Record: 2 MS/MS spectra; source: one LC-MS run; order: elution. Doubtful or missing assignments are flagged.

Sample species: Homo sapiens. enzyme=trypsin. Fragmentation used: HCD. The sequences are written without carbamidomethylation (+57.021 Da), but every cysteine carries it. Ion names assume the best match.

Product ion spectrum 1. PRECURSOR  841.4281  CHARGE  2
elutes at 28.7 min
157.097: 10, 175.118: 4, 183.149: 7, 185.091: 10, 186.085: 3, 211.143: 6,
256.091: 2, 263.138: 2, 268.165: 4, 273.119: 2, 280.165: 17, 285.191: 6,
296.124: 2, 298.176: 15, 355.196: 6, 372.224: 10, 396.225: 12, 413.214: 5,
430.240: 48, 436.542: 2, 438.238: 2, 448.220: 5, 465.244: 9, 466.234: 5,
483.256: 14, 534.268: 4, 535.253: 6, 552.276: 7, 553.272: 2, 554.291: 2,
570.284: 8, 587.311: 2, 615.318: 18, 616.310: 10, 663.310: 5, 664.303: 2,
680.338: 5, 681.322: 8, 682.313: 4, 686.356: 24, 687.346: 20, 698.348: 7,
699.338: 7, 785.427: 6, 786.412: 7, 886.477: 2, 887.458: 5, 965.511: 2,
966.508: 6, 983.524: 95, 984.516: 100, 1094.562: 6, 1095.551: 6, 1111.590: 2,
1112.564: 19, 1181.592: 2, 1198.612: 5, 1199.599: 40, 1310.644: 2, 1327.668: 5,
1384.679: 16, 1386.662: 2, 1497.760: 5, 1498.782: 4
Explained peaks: 175.118 is y1 +R | 430.240 is y4 +PSA | 615.318 is y6 +GQ | 686.356 is y7 +A | 785.427 is y8 +V | 886.477 is y9 +T | 983.524 is y10 +P | 1112.564 is y11 +Q(deam) | 1199.599 is y12 +S | 1327.668 is y13 +Q | 1384.679 is y14 +G | 1497.760 is y15 +L | 185.091 is b2 +SP | 298.176 is b3 +L | 355.196 is b4 +G | 483.256 is b5 +Q | 570.284 is b6 +S | 413.214 is y4-17 | 965.511 is y10-18 | 966.508 is y10-17 | 1094.562 is y11-18 | 1095.551 is y11-17 | 1181.592 is y12-18 | 1310.644 is y13-17 | 280.165 is b3-18 | 465.244 is b5-18 | 552.276 is b6-18 | 681.322 is b7-18 | 157.097 is a2 | 183.149 is int. PL-28 | 186.085 is int. GQ | 211.143 is int. PL | 268.165 is int. PLG | 273.119 is int. GQS | 396.225 is int. PLGQ | 554.291 is int. PTVAGQ
Call: SPLGQSQ(deam)PTVAGQPSAR, probability 95%
Measured neutral mass: 1680.842 Da

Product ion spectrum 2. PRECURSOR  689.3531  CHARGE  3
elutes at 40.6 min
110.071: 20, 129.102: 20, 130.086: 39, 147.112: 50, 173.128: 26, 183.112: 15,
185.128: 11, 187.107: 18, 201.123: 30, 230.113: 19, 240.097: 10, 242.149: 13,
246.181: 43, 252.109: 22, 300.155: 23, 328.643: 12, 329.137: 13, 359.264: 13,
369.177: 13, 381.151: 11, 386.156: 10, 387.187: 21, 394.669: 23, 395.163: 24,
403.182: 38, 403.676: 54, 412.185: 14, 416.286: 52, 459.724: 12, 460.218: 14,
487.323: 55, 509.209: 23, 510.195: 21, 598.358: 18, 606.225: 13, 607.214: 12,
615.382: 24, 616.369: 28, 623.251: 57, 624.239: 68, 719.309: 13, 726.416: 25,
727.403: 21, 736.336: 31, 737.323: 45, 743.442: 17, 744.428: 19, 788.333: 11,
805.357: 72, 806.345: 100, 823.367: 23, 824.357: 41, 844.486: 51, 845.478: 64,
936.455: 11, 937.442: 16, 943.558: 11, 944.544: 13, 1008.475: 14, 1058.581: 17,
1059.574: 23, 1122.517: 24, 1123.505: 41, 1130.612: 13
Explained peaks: 147.112 is y1 +K | 246.181 is y2 +V | 359.264 is y3 +L | 416.286 is y4 +G | 487.323 is y5 +A | 615.382 is y6 +Q | 743.442 is y7 +Q | 844.486 is y8 +T | 943.558 is y9 +V | 1058.581 is y10 +D | 252.109 is b2 +HN | 381.151 is b3 +E | 509.209 is b4 +Q | 624.239 is b5 +N(deam) | 737.323 is b6 +L | 824.357 is b7 +S | 937.442 is b8 +L | 1008.475 is b9 +A | 1123.505 is b10 +D | 129.102 is y1-18 | 130.086 is y1-17 | 598.358 is y6-17 | 726.416 is y7-17 | 606.225 is b5-18 | 607.214 is b5-17 | 719.309 is b6-18 | 806.345 is b7-18 | 403.676 is b7-18^2 | 460.218 is b8-18^2 | 173.128 is int. LS-28 | 183.112 is int. LS-18 | 185.128 is int. LA | 201.123 is int. LS | 230.113 is int. TQ | 242.149 is int. AGL | 300.155 is int. LAD | 387.187 is int. SLAD | 110.071 is immonium H
Call: HNEQN(deam)LSLADVTQQAGLVK, probability 65%; or HNEQ(deam)NLSLADVTQQAGLVK, probability 30%
The doubt is over which residue is modified.
Measured neutral mass: 2065.037 Da